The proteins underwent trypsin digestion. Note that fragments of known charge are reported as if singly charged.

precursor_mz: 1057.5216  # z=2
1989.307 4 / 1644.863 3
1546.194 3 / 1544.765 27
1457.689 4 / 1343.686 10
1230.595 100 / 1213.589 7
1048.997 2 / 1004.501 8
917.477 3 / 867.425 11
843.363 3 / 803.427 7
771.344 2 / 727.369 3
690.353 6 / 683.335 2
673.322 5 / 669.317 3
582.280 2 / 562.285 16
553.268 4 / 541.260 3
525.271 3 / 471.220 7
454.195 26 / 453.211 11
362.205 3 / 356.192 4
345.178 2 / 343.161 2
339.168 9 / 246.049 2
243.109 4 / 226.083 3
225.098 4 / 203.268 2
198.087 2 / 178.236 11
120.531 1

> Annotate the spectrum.
362.21,y3 +QSK
562.29,y5 +AE
690.35,y6 +Q
803.43,y7 +L
917.48,y8 +N
1004.50,y9 +S
1230.60,y11 +PE
1343.69,y12 +L
1544.77,y14 +SN
243.11,b2 +QN
356.19,b3 +L
471.22,b4 +D
345.18,y3-NH3
673.32,y6-NH3
1213.59,y11-NH3
225.10,b2-H2O
226.08,b2-NH3
339.17,b3-NH3
453.21,b4-H2O
454.20,b4-NH3
553.27,b5-NH3
867.43,b8-NH3
1049.00,parent-NH3++
343.16,internal NLD
541.26,internal PESNL
669.32,internal PESNLQ

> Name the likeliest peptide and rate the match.
QNLDVSNLPESNLQAEQSK
Reliability: confident, 99%

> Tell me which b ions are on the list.
b2, b3 and b4.

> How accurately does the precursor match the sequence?
By calculation the m/z is 1057.5216, which means an error of 0.0 ppm.